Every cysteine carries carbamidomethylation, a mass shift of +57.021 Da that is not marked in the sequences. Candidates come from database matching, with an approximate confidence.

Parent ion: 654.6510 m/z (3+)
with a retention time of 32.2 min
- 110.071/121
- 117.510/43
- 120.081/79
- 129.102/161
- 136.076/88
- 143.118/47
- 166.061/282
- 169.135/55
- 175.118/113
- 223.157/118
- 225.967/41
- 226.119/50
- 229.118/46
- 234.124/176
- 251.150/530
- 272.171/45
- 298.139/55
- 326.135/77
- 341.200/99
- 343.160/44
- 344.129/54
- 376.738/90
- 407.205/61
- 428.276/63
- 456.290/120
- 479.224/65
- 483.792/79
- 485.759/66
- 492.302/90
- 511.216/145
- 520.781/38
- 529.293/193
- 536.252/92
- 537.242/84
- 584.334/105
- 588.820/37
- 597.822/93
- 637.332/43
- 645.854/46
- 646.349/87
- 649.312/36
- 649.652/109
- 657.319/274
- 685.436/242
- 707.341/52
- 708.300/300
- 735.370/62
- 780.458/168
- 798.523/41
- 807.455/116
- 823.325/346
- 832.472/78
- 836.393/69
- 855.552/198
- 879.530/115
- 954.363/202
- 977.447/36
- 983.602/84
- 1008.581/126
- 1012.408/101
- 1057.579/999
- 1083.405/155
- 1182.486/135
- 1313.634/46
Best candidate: IKVDQPVVEMDGDEMTR
Probability correct: 0.99
Alternatives: none close
PTMs: none; Molecular formula: C81H136N22O30S2; Theoretical neutral mass: 1960.9234 Da; Precursor error: +3.9 ppm; Observed mass: 1960.931 Da
Assigned peaks:
- 110.071/121 (?)
- 117.510/43 (?)
- 120.081/79 (?)
- 129.102/161 (?)
- 136.076/88 (?)
- 143.118/47 (?)
- 166.061/282 (?)
- 169.135/55 (?)
- 175.118/113 (y1)
- 223.157/118 (?)
- 225.967/41 (?)
- 226.119/50 (?)
- 229.118/46 (?)
- 234.124/176 (?)
- 251.150/530 (?)
- 272.171/45 (?)
- 298.139/55 (?)
- 326.135/77 (?)
- 341.200/99 (b6^2)
- 343.160/44 (internal-VDQ)
- 344.129/54 (?)
- 376.738/90 (?)
- 407.205/61 (y3)
- 428.276/63 (?)
- 456.290/120 (b4)
- 479.224/65 (?)
- 483.792/79 (?)
- 485.759/66 (?)
- 492.302/90 (?)
- 511.216/145 (?)
- 520.781/38 (?)
- 529.293/193 (?)
- 536.252/92 (y4)
- 537.242/84 (?)
- 584.334/105 (b5)
- 588.820/37 (?)
- 597.822/93 (?)
- 637.332/43 (?)
- 645.854/46 (?)
- 646.349/87 (?)
- 649.312/36 (?)
- 649.652/109 (?)
- 657.319/274 (?)
- 685.436/242 (?)
- 707.341/52 (?)
- 708.300/300 (y6)
- 735.370/62 (?)
- 780.458/168 (b7)
- 798.523/41 (?)
- 807.455/116 (?)
- 823.325/346 (y7)
- 832.472/78 (?)
- 836.393/69 (?)
- 855.552/198 (?)
- 879.530/115 (b8)
- 954.363/202 (y8)
- 977.447/36 (?)
- 983.602/84 (?)
- 1008.581/126 (b9)
- 1012.408/101 (?)
- 1057.579/999 (?)
- 1083.405/155 (y9)
- 1182.486/135 (y10)
- 1313.634/46 (?)

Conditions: Sample source (organism): Scophthalmus maximus. Liver homogenised in sucrose buffer, lipid droplets purified by ultracentrifugation and washing, proteins extracted; 4D label-free LC-MS/MS on Q Exactive HF. Sample conditions: material: liver lipid droplets; time: 48 hours post-injection; treatment: PBS injection (control). The enzyme used for digestion was trypsin. Spectra were recorded on Q Exactive HF using HCD fragmentation.